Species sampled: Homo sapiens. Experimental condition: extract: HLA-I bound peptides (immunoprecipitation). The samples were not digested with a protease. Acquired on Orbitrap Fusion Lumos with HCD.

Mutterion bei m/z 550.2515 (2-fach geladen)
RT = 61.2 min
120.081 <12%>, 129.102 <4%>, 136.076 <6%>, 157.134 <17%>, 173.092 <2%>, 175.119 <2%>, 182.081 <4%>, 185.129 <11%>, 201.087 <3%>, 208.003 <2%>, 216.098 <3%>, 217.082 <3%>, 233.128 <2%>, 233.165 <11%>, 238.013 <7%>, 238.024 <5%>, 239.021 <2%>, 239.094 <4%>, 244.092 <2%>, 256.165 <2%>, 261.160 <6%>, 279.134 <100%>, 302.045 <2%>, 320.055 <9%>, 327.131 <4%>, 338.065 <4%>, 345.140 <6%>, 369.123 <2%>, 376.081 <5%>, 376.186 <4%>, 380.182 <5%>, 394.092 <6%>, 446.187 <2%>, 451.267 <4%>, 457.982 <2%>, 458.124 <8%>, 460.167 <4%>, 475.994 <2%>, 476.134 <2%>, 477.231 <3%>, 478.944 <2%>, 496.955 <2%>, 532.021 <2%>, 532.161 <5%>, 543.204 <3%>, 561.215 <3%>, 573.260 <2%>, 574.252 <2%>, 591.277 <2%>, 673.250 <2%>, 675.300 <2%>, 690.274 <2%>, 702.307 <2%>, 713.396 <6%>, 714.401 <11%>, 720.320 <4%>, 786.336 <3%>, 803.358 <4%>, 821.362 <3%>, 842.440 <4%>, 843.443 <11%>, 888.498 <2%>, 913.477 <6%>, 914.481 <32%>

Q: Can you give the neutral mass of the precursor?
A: First m/z − 1.00728, then × 2: 1098.488 Da.

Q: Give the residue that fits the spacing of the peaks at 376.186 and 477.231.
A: The gap equals 101.045 and corresponds to threonine (T), which has a residue mass of 101.048.

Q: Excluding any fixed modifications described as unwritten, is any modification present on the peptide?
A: No.

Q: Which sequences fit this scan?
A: FLDTNETPY (0.99)

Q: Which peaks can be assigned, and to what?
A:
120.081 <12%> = F immonium, 129.102 <4%> = unknown, 136.076 <6%> = Y immonium, 157.134 <17%> = unknown, 173.092 <2%> = unknown, 175.119 <2%> = unknown, 182.081 <4%> = y1, 185.129 <11%> = unknown, 201.087 <3%> = unknown, 208.003 <2%> = unknown, 216.098 <3%> = internal TN, 217.082 <3%> = internal DT, 233.128 <2%> = unknown, 233.165 <11%> = a2, 238.013 <7%> = unknown, 238.024 <5%> = unknown, 239.021 <2%> = unknown, 239.094 <4%> = unknown, 244.092 <2%> = internal NE, 256.165 <2%> = unknown, 261.160 <6%> = b2, 279.134 <100%> = y2, 302.045 <2%> = unknown, 320.055 <9%> = unknown, 327.131 <4%> = internal TNE-H2O, 338.065 <4%> = unknown, 345.140 <6%> = internal TNE, 369.123 <2%> = unknown, 376.081 <5%> = unknown, 376.186 <4%> = b3, 380.182 <5%> = y3, 394.092 <6%> = unknown, 446.187 <2%> = internal TNET, 451.267 <4%> = unknown, 457.982 <2%> = unknown, 458.124 <8%> = unknown, 460.167 <4%> = internal DTNE, 475.994 <2%> = unknown, 476.134 <2%> = unknown, 477.231 <3%> = b4, 478.944 <2%> = unknown, 496.955 <2%> = unknown, 532.021 <2%> = unknown, 532.161 <5%> = unknown, 543.204 <3%> = unknown, 561.215 <3%> = unknown, 573.260 <2%> = unknown, 574.252 <2%> = b5-NH3, 591.277 <2%> = b5, 673.250 <2%> = unknown, 675.300 <2%> = unknown, 690.274 <2%> = unknown, 702.307 <2%> = b6-H2O, 713.396 <6%> = unknown, 714.401 <11%> = unknown, 720.320 <4%> = b6, 786.336 <3%> = unknown, 803.358 <4%> = b7-H2O, 821.362 <3%> = b7, 842.440 <4%> = unknown, 843.443 <11%> = unknown, 888.498 <2%> = unknown, 913.477 <6%> = unknown, 914.481 <32%> = unknown

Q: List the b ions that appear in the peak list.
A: b2, b3, b4, b5, b6 and b7.